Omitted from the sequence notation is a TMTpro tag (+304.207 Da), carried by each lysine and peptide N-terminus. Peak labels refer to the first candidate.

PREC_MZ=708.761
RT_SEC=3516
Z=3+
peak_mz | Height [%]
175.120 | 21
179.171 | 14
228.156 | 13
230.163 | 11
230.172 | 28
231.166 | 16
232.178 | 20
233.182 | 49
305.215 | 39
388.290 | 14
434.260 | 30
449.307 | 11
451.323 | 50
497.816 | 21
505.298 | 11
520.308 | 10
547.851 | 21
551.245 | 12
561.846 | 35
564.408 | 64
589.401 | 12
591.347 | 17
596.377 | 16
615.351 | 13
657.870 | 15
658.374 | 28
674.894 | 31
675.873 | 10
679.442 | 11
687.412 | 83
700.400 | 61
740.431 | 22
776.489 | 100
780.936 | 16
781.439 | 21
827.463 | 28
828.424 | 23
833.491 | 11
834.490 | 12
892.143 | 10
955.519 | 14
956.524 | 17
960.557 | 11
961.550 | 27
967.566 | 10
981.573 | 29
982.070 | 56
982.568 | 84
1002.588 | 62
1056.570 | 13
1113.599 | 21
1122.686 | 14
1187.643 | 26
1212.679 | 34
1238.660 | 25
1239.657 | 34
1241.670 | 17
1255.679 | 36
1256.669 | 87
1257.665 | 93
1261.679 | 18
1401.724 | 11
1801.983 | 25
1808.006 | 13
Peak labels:
776.489 y4
564.408 y2
1002.588 y6
451.323 y1
305.215 whole tag
561.846 b5²⁺
674.894 b7²⁺
434.260 b1
781.439 b9²⁺ iso1
497.816 b4²⁺
780.936 b9²⁺
1122.686 b5
505.298 b2
679.442 y3
Proposed peptide: EAGKQPEPDLK - almost certain, 99%
Modifications: only the fixed ones | Bond coverage: 8 of 10 | Source protein: Inter-alpha-trypsin inhibitor heavy chain H5 (Itih5, Q8BJD1) | Protein positions: 654-664 | Precursor neutral mass: 2123.261 Da

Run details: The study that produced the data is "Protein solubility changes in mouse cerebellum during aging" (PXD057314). The analysed material came from Mus musculus. Sample details: run type: fraction series; material: cerebellum; fraction: 64. The peptides come from proteins digested with trypsin. Instrument = Orbitrap Exploris 480; fragmentation = HCD.